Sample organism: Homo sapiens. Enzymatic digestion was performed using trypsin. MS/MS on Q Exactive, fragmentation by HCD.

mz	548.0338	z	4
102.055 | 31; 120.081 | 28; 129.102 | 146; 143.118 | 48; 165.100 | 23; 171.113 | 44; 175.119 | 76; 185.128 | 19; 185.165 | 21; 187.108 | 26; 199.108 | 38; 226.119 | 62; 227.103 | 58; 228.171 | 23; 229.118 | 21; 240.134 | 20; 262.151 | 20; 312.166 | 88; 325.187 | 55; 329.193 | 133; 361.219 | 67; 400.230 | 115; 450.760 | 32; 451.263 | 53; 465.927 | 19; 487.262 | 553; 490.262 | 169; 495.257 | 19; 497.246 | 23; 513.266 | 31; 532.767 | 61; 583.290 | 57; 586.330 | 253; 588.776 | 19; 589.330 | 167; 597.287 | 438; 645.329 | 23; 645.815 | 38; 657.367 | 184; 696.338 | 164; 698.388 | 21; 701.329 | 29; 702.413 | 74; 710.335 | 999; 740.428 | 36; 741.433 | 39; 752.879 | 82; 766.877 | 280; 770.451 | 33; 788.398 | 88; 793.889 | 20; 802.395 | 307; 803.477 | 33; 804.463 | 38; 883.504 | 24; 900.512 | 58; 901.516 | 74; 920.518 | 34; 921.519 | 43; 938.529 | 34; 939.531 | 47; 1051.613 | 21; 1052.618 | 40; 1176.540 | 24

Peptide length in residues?
Residues: 20.

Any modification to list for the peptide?
No, none.

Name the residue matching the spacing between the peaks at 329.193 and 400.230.
The match is alanine (A): gap 71.037, residue mass 71.037.

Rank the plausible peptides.
RAFREEFGAEPELAVSAPGR, probability 99%

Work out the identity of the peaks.
102.055 [immonium E] | 120.081 [immonium F] | 143.118 [int. AV-CO] | 165.100 [y3++] | 171.113 [int. AV] | 175.119 [y1] | 185.128 [int. LA] | 187.108 [int. VS] | 199.108 [int. EP-CO] | 226.119 [int. APG] | 227.103 [int. EP] | 312.166 [y3-NH3] | 329.193 [y3] | 400.230 [y4] | 487.262 [y5] | 490.262 [y10-NH3++] | 497.246 [b8++] | 532.767 [b9++] | 586.330 [y6] | 588.776 [b10-NH3++] | 597.287 [b10++] | 645.815 [b11++] | 657.367 [y7] | 701.329 [b12-H2O++] | 710.335 [b12++] | 766.877 [b13++] | 770.451 [y8] | 793.889 [b14-NH3++] | 802.395 [b14++] | 1176.540 [b10-NH3]
Looks chimeric with: KVPQVSTPTLVEVSR, 3+, precursor 547.32. Ions: 228.171 [b2] | 262.151 [y2] | 361.219 [y3] | 589.330 [y5] | 702.413 [y6] | 740.428 [b7] | 900.512 [y8] | 938.529 [b9] | 1051.613 [b10]